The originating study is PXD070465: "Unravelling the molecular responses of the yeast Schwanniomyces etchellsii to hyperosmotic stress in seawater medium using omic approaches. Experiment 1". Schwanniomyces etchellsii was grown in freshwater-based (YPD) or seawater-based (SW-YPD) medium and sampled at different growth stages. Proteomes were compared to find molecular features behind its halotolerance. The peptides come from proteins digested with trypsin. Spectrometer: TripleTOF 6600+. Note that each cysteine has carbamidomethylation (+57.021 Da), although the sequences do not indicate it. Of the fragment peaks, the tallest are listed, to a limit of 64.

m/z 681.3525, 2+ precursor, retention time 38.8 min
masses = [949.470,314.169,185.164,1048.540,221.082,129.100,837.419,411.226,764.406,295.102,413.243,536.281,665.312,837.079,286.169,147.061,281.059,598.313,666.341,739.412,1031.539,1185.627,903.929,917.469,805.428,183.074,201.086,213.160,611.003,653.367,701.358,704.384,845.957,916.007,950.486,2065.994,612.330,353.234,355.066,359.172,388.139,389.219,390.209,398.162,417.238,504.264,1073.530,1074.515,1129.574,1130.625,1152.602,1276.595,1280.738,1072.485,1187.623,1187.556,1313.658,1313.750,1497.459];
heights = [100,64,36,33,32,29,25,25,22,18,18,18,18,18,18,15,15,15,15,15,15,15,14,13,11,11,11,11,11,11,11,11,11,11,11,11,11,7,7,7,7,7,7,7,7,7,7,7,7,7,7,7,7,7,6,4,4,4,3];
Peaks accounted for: 389.219 is y3+ +VDR; 536.281 is y4+ +F; 665.312 is y5+ +E; 764.406 is y6+ +V; 949.470 is y8+ +NA; 1048.540 is y9+ +V; 201.086 is b2+ +[Acetyl]-SA; 314.169 is b3+ +L; 413.243 is b4+ +V; 598.313 is b6+ +NA; 183.074 is b2-H2O+
Best hit: [Acetyl]-SALVNAVEFVDR
Confidence: 0.90
Alternative assignments: n/a
Modifications: acetylation on the N-terminus | Calculated mass: 1360.6987 Da | Intensity explained: 36% | Bonds covered: 7 of 11 | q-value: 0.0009 | Neutral mass: 1360.690 Da